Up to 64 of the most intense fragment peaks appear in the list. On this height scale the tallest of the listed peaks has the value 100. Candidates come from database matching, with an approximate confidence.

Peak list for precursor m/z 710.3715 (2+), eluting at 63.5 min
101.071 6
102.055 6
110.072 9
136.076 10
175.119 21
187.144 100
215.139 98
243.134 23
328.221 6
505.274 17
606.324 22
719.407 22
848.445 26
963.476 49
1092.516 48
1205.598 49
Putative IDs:
* TLLEDELTSTAAR - 99%
Modified residues: none
Bond coverage: 8 of 12
Residues the ladder does not order: T1-L2, S9-A12
Fragment annotation:
101.071 6 unknown
102.055 6 immonium E
110.072 9 unknown
136.076 10 unknown
175.119 21 y1
187.144 100 a2
215.139 98 b2
243.134 23 int LE
328.221 6 b3
505.274 17 y5
606.324 22 y6
719.407 22 y7
848.445 26 y8
963.476 49 y9
1092.516 48 y10
1205.598 49 y11

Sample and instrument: The sample comes from Microbacterium sp. Conditions of this sample: strain: HG3. Protease: trypsin. Mass spectrometer used: Q Exactive HF.